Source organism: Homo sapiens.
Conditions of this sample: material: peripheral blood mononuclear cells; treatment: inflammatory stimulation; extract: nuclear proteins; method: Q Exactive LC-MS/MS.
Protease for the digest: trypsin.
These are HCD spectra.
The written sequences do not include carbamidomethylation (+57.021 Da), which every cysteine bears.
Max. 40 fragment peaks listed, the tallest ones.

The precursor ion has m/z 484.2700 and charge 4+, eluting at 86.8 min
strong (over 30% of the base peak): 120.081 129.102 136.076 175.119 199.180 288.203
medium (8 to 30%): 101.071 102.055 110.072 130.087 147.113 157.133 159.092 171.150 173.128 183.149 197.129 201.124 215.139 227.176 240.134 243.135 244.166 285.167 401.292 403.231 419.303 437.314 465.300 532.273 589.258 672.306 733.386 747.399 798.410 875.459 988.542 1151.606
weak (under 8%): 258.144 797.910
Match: LLLEGEKYLQSKEDLR (99%)
Elemental formula: C86H144N22O28 | Intensity explained: 53% | Cleavages seen: 11 of 15 | Organism: Homo sapiens | Measured neutral mass: 1933.051 Da
Annotated peaks:
| m/z | ion |
|---|---|
| 101.071 | imm Q |
| 102.055 | imm E |
| 136.076 | imm Y |
| 175.119 | y1 |
| 199.180 | a2 |
| 215.139 | int LE-28 |
| 227.176 | b2 |
| 240.134 | int EK-18 |
| 243.135 | int LE |
| 258.144 | int EK |
| 288.203 | y2 |
| 403.231 | y3 |
| 532.273 | y4 |
| 733.386 | y12^2+ |
| 747.399 | y6 |
| 797.910 | y13^2+ |
| 798.410 | y13^2+ M+1 |
| 875.459 | y7 |
| 988.542 | y8 |
| 1151.606 | y9 |